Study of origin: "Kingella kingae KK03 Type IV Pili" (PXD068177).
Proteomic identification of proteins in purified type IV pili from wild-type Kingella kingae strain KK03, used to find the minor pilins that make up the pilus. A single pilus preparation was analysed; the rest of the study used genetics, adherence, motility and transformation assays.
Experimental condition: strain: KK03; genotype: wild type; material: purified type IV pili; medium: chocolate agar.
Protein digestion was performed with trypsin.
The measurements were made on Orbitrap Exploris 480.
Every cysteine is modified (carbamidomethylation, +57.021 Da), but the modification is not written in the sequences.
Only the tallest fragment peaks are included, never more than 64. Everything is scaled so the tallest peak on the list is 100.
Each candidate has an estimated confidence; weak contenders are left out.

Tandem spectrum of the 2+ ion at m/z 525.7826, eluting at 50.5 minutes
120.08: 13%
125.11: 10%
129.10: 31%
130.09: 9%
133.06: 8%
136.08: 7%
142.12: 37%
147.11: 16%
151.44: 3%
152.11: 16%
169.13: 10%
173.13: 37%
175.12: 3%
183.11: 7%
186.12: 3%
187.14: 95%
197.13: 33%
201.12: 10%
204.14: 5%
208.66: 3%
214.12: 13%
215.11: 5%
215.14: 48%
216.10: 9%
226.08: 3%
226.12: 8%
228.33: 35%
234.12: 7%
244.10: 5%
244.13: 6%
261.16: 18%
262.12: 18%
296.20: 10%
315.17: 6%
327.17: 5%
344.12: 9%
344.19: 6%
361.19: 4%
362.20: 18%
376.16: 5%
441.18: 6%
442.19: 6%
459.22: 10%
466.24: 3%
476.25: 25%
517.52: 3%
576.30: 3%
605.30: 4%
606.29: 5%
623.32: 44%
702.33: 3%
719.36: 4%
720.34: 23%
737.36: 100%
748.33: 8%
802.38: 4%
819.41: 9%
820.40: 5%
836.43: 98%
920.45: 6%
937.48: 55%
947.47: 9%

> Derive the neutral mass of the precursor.
(m/z − 1.00728) × 2 = 1049.551 Da.

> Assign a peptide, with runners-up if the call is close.
LTVNFNTNK (confident)

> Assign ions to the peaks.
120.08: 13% [F immonium]
125.11: 10% [none]
129.10: 31% [y1-H2O]
130.09: 9% [y1-NH3]
133.06: 8% [none]
136.08: 7% [none]
142.12: 37% [none]
147.11: 16% [y1]
151.44: 3% [none]
152.11: 16% [none]
169.13: 10% [none]
173.13: 37% [int TV-CO]
175.12: 3% [none]
183.11: 7% [int TV-H2O]
186.12: 3% [int VN-CO]
187.14: 95% [a2]
197.13: 33% [b2-H2O]
201.12: 10% [int TV]
204.14: 5% [none]
208.66: 3% [none]
214.12: 13% [int VN]
215.11: 5% [none]
215.14: 48% [b2]
216.10: 9% [int NT]
226.08: 3% [none]
226.12: 8% [none]
228.33: 35% [none]
234.12: 7% [int NF-CO]
244.10: 5% [none]
244.13: 6% [y2-NH3]
261.16: 18% [y2]
262.12: 18% [int NF]
296.20: 10% [b3-H2O]
315.17: 6% [int TVN]
327.17: 5% [none]
344.12: 9% [none]
344.19: 6% [y3-H2O]
361.19: 4% [int VNF]
362.20: 18% [y3]
376.16: 5% [int NFN]
441.18: 6% [none]
442.19: 6% [none]
459.22: 10% [y4-NH3]
466.24: 3% [none]
476.25: 25% [y4]
517.52: 3% [none]
576.30: 3% [none]
605.30: 4% [y5-H2O]
606.29: 5% [y5-NH3]
623.32: 44% [y5]
702.33: 3% [none]
719.36: 4% [none]
720.34: 23% [y6-NH3]
737.36: 100% [y6]
748.33: 8% [none]
802.38: 4% [none]
819.41: 9% [y7-NH3]
820.40: 5% [none]
836.43: 98% [y7]
920.45: 6% [y8-NH3]
937.48: 55% [y8]
947.47: 9% [none]

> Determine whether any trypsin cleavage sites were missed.
No missed cleavages.